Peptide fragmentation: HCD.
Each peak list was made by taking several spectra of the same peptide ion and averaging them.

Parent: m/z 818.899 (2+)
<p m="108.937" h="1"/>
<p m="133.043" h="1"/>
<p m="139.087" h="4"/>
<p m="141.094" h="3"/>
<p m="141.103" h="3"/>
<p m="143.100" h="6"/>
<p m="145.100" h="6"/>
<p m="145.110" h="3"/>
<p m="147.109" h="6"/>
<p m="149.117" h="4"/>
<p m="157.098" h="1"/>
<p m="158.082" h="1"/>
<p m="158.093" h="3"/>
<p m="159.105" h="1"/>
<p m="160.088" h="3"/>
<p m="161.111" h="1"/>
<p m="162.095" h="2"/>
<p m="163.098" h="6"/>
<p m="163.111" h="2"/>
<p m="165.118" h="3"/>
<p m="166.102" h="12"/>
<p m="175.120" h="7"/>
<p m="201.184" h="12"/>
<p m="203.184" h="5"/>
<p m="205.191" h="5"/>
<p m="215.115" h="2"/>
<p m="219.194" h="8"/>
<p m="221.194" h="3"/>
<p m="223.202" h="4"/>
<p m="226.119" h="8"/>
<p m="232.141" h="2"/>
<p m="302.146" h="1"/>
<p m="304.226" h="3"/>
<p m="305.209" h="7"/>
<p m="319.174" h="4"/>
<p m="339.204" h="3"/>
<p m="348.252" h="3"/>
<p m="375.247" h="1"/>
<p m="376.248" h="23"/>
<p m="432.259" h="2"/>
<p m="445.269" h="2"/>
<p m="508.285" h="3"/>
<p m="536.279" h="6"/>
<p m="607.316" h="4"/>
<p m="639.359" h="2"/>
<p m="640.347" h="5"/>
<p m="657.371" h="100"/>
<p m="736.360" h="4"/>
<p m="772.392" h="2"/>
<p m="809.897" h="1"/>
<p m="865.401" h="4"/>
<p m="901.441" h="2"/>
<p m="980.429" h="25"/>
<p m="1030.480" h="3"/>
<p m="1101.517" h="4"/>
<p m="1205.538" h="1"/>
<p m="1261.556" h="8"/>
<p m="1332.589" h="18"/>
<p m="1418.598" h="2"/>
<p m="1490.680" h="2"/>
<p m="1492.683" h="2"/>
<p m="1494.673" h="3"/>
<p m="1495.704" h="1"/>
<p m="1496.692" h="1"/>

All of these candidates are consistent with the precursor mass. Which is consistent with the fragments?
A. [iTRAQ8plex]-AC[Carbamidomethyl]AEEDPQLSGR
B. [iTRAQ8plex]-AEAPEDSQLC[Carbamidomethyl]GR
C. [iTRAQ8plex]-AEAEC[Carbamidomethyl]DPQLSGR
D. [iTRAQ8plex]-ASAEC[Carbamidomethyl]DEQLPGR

Choice A, [iTRAQ8plex]-AC[Carbamidomethyl]AEEDPQLSGR. Looking at matched b and y ions, we get 17 for A, 4 for B, 11 for C and 4 for D.

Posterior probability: 99%
Fragment ions: 133.043 = imm. C(cam) | 158.093 = y1-NH3 | 175.120 = y1 | 215.115 = y2-NH3 | 226.119 = int(PQ) | 232.141 = y2 | 302.146 = y3-NH3 | 305.209 = whole tag | 319.174 = y3 | 339.204 = int(PQL) | 348.252 = a1 | 376.248 = b1 | 432.259 = y4 | 508.285 = a2 | 536.279 = b2 | 607.316 = b3 | 639.359 = y6-H2O | 640.347 = y6-NH3 | 657.371 = y6 | 736.360 = b4 | 772.392 = y7 | 809.897 = p-H2O++ | 865.401 = b5 | 901.441 = y8 | 980.429 = b6 | 1030.480 = y9 | 1101.517 = y10 | 1205.538 = b8 | 1261.556 = y11